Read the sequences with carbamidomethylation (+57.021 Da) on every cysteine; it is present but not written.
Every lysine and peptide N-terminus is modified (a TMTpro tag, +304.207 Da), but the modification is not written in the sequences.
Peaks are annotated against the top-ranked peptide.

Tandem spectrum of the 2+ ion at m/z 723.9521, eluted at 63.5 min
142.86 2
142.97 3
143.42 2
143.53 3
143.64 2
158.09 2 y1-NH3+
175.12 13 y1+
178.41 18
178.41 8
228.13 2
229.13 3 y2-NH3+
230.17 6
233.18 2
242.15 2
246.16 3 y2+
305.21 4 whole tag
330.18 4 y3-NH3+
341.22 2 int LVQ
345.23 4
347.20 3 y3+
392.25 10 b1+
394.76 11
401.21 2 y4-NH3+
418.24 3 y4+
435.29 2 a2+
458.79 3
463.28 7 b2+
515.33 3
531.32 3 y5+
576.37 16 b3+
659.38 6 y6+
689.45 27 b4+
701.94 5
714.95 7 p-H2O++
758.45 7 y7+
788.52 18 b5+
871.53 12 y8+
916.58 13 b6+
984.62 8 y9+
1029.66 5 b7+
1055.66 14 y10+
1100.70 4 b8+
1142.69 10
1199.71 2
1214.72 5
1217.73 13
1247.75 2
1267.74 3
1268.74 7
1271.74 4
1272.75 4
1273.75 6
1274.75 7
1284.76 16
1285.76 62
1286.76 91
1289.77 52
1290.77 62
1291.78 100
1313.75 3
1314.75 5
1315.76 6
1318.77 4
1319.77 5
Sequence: SALLVQLATAR
Estimated probability: 99%
PTMs: only the fixed ones
Calculated monoisotopic mass: 1445.8891 Da
Matched intensity: 27%
Cleavages seen: 10 of 10
Protein: tRNA-splicing endonuclease subunit Sen34 (TSEN34, Q9BSV6)
Residues the ladder does not order: none

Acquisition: The specimen is from Homo sapiens. The sample: strain: HCT116; material: cell lysate; extract: soluble fraction after 48-58 °C heat gradient; multiplexed treatments: water control, O-acetyl-ADP-ribose, ADP-ribose, nicotinamide, NAD, AMP (1 mM each). The protease used was trypsin. Spectra were recorded on Orbitrap Fusion Lumos using HCD fragmentation.